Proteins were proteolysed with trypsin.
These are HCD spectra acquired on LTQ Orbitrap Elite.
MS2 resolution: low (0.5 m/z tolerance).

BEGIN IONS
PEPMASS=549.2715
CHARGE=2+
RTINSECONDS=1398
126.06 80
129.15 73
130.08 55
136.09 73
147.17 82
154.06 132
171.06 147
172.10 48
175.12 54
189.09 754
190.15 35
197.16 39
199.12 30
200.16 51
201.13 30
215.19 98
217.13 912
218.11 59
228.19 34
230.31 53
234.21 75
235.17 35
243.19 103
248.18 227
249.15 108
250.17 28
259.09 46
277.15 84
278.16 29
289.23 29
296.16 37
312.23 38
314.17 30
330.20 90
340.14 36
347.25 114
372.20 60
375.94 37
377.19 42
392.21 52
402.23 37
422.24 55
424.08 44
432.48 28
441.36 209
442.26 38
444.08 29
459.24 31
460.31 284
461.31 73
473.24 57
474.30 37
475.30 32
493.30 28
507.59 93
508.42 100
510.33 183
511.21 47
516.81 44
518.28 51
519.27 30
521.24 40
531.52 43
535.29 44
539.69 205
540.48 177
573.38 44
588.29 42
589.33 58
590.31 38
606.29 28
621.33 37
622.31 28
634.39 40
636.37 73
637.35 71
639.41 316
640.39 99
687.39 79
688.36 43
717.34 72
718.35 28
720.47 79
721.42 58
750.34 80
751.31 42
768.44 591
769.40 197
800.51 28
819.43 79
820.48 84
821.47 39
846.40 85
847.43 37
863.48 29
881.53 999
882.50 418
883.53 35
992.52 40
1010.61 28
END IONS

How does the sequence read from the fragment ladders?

Precursor at m/z 549.2715 and 2+, hence neutral mass 1096.528 Da.

y series, C-terminal end first, starting from the mass of water plus a proton (19.018):
y1 147.17: +128.15 = K/Q
y2 248.18: +101.01 = T
y3 347.25: +99.07 = V
y4 510.33: +163.08 = Y
y5 639.41: +129.08 = E
y6 768.44: +129.03 = E
y7 881.53: +113.09 = L/I
y8 1010.61: +129.08 = E
Delta (MH+ - last y): 86.93 = S

b-ion ladder, read starting at the N-terminus, from a single proton (1.007):
b2 217.13: +216.12 = a gap (could be C + L/I, or D + T, or E + S, in either order)
b3 330.20: +113.07 = L/I
b4 459.24: +129.04 = E
b5 588.29: +129.05 = E

With a calculated mass of 1096.529 Da, SELEEYVTK is the matched peptide. The masses do not tell L from I or K from Q, so that choice is not read from the ladders.

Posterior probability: 0.99
Peak assignments: [(129.15, "y1-H2O"), (136.09, "Y immonium"), (147.17, "y1"), (189.09, "a2"), (199.12, "b2-H2O"), (217.13, "b2"), (248.18, "y2"), (312.23, "b3-H2O"), (330.20, "b3"), (347.25, "y3"), (441.36, "y7 2+ or b4-H2O"), (459.24, "b4"), (493.30, "y4-NH3"), (510.33, "y4"), (511.21, "y4 13C"), (588.29, "b5"), (621.33, "y5-H2O"), (639.41, "y5"), (640.39, "y5 13C"), (750.34, "y6-H2O"), (768.44, "y6"), (769.40, "y6 13C"), (863.48, "y7-H2O"), (881.53, "y7"), (882.50, "y7 13C"), (992.52, "y8-H2O"), (1010.61, "y8")]